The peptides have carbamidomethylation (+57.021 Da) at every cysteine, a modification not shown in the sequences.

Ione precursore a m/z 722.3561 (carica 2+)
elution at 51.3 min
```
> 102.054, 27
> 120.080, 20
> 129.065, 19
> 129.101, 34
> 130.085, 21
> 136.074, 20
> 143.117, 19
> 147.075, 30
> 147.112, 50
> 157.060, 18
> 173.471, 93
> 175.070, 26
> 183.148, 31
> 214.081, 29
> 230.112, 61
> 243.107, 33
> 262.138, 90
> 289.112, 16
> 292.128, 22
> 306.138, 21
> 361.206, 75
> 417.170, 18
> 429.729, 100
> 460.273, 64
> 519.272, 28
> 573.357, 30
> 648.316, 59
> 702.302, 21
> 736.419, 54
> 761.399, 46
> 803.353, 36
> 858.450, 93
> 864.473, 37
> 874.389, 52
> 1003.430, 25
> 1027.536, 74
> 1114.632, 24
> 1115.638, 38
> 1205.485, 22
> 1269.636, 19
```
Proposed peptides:
#1 SSGGQYQYIVVDK (prob. 90%)
Modified residues: none
Molecular formula: C64H98N16O22
Precursor mass error: -4.5 ppm
Matched intensity: 48%
Backbone bonds with an ion: 10 of 12
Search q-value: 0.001
Measured neutral mass: 1442.698 Da
Specificity: one end was not made by the enzyme
Order not fixed by the main ion series: none
Peak identities: y1 147.112 | y2 262.138 | y3 361.206 | y4 460.273 | y5 573.357 | y6 736.419 | y7 864.473 | y8 1027.536 | y11 1269.636 | b2 175.070 | b4 289.112 | b5 417.170 | y1-H2O 129.101 | y1-NH3 130.085 | b2-H2O 157.060 | b3-H2O 214.081 | a2 147.075 | int GGQ 243.107 | int QY 292.128 | imm(Y) 136.074

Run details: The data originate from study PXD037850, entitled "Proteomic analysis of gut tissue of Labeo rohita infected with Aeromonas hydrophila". Source species: Labeo rohita. Sample details: material: intestine tissue; treatment: vehicle (PBS injection); time: 48 hours post infection. The digestion used trypsin. Instrument: Orbitrap Fusion, HCD.